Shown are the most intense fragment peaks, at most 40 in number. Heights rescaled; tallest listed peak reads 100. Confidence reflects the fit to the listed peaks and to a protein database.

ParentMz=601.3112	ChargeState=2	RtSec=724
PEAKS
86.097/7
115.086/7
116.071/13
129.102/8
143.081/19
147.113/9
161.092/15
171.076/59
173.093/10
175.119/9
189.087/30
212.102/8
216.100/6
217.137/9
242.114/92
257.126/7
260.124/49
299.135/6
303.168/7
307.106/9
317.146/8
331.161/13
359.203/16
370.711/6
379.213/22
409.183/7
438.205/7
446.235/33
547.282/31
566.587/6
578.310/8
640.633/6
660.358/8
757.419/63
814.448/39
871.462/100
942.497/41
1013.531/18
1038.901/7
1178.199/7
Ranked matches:
1) STAAGGPLTSPSR (99%)
Elemental formula: C49H84N16O19 | Mass error: -1.7 ppm | Backbone bonds with an ion: 9 of 12 | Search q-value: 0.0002 | Precursor neutral mass: 1200.608 Da
Fragment ions: {"y1+": 175.119, "y3+": 359.203, "y4+": 446.235, "y5+": 547.282, "y7+": 757.419, "y7++": 379.213, "y8+": 814.448, "y9+": 871.462, "y10+": 942.497, "y11+": 1013.531, "b2+": 189.087, "b3+": 260.124, "b4+": 331.161, "b2-H2O+": 171.076, "b3-H2O+": 242.114, "a2+": 161.092, "a4+": 303.168, "AA-CO internal": 115.086, "AA internal": 143.081, "TA internal": 173.093, "GGP internal": 212.102, "AAGG internal": 257.126, "imm. L/I": 86.097}

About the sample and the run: Apoplastic fluid or o-chlorophenol-extracted culture medium proteins (or gel pieces) reduced with TCEP, alkylated, Lys-C/trypsin digested, C18 desalted; flagellin digests extracted without trypsin. Nano-LC C18, Q Exactive DDA, HCD top10. Sample conditions: organism: Arabidopsis thaliana; strain: Columbia; material: native 2D gel piece of submerged culture medium; genotype: wild type; medium: B5 liquid medium with 1% sucrose; extract: in-gel Lys-C/trypsin digest. Cleavage enzyme: trypsin. The instrument was Q Exactive, and the fragmentation method was HCD.